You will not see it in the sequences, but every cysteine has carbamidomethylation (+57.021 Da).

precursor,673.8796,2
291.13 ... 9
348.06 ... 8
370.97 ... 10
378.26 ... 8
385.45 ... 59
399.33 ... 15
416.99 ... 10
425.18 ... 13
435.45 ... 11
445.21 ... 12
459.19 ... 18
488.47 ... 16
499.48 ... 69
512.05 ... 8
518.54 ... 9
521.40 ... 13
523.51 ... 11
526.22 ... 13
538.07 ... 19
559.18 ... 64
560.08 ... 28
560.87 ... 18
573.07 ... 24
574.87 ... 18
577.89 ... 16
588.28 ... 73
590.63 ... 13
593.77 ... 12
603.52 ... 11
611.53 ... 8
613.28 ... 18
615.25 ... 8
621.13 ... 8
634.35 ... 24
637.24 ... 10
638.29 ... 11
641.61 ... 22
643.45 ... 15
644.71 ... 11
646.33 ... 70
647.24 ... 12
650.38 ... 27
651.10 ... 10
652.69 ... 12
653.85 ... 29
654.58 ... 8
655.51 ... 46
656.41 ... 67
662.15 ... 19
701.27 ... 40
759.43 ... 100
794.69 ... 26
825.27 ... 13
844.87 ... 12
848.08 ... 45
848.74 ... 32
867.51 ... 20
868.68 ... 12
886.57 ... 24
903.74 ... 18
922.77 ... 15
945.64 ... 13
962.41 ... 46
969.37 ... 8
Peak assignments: y6 at 759.43, b5 at 588.28, y5 at 646.33, y4 at 499.48, y3 at 385.45, b8 at 962.41, b6 at 701.27, b4 at 425.18, y5 M+1 at 647.24
Best match: (-17.03)-QTVLYLFNPLR (confidence 99%)
Molecular formula: C65H99N15O16; Precursor mass error: +3.9 ppm; Matched intensity: 33%; Backbone bonds with an ion: 5 of 10; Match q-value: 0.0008; Protein: type I protein arginine methyltransferase (TB927.1.4690, Q4GYA9); Location: 288-298; Protein's organism: Trypanosoma brucei; Precursor neutral mass: 1345.745 Da; Residues the ladder does not order: Q1-L4, P9-R11

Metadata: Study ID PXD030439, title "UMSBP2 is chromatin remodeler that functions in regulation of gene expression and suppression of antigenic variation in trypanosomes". Taxonomy: Trypanosoma brucei. Sample details: material: cell lysate; treatment: affinity pull-down with TbUMSBP2 bait; extract: high-salt eluate, SDS-PAGE gel band, tryptic digest. The proteins were cleaved with trypsin. Fragmentation by CID; spectra measured on LTQ Orbitrap. Fragments were measured at unit resolution, so match them within 0.5 m/z.